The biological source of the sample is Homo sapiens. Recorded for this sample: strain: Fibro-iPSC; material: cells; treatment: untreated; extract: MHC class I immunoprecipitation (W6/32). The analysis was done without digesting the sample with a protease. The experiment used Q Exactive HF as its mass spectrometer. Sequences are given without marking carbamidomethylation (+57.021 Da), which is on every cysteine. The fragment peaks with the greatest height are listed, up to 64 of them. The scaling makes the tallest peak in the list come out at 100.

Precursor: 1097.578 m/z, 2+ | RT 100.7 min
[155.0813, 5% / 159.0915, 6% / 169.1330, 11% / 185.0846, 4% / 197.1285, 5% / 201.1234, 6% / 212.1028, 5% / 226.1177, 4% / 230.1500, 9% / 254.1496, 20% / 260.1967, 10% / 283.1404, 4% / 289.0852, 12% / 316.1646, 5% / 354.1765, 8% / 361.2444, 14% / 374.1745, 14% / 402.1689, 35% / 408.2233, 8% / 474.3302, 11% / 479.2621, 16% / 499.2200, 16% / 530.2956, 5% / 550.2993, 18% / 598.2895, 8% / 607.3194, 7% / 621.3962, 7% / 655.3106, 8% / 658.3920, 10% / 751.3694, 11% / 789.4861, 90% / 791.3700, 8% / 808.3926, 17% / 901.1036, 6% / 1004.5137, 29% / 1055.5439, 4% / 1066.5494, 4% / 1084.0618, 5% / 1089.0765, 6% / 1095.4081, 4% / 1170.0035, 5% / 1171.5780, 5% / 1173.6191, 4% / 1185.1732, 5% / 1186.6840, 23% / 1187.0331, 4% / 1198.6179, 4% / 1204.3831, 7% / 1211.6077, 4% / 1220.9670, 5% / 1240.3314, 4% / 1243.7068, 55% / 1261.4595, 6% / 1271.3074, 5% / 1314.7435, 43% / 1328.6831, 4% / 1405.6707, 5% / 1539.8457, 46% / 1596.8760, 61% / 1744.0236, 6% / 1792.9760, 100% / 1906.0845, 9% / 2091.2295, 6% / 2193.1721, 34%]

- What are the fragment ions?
  260.1967 y2; 361.2444 y3; 474.3302 y4; 621.3962 y5; 789.4861 y7; 1186.6840 y11; 1243.7068 y12; 1314.7435 y13; 1539.8457 y16; 1596.8760 y17; 1792.9760 y19; 1906.0845 y20; 289.0852 b2; 402.1689 b3; 499.2200 b4; 598.2895 b5; 655.3106 b6; 1405.6707 b15; 791.3700 b8-H2O; 374.1745 a3; 1089.0765 prec-NH3 2+; 155.0813 GP internal; 169.1330 PV-CO internal; 197.1285 PV internal; 212.1028 GPG internal; 226.1177 PGA internal; 230.1500 TK internal; 254.1496 PVG internal; 283.1404 GPGA internal; 316.1646 PAF internal; 354.1765 PGAAG internal; 408.2233 PVGPG internal; 479.2621 PVGPGA internal; 530.2956 PAFLT internal; 658.3920 PAFLTK internal

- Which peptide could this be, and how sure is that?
  (+42.01)-MDLPVGPGAAGPSNVPAFLTKL
Probability: 0.99
Competing matches: none